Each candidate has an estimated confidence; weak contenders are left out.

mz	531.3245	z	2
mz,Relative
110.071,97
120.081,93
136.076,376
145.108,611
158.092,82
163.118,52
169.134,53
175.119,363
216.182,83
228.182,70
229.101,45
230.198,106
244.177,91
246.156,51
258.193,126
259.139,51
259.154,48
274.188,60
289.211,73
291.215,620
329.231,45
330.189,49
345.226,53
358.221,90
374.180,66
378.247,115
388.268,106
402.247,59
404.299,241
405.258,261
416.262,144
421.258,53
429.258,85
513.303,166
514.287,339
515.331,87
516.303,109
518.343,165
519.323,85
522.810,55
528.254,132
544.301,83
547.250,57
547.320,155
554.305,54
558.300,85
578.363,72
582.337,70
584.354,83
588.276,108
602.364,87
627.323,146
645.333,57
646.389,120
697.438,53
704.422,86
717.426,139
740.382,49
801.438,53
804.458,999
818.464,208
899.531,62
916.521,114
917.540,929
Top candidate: [+144.1021]-ISAVSLATR
How sure: 0.99
Modified residues: an iTRAQ 4-plex tag on the N-terminus; Calculated mass: 1060.6362 Da; Intensity explained: 36%; Precursor neutral mass: 1060.634 Da
Interpreted peaks: y1 at 175.12; y5 at 547.32; y6 at 646.39; y7 at 717.43; y8 at 804.46; b1 at 258.19; b2 at 345.23; b3 at 416.26; b4 at 515.33; b5 at 602.36; y1-NH3 at 158.09; y2-NH3 at 259.14; b5-H2O at 584.35; b6-H2O at 697.44; a1 at 230.20; a3 at 388.27; prec-NH3++ at 522.81; intact tag at 145.11

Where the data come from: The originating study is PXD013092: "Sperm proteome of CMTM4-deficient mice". Organism: Mus musculus. enzyme=trypsin. Instrument of acquisition: Q Exactive.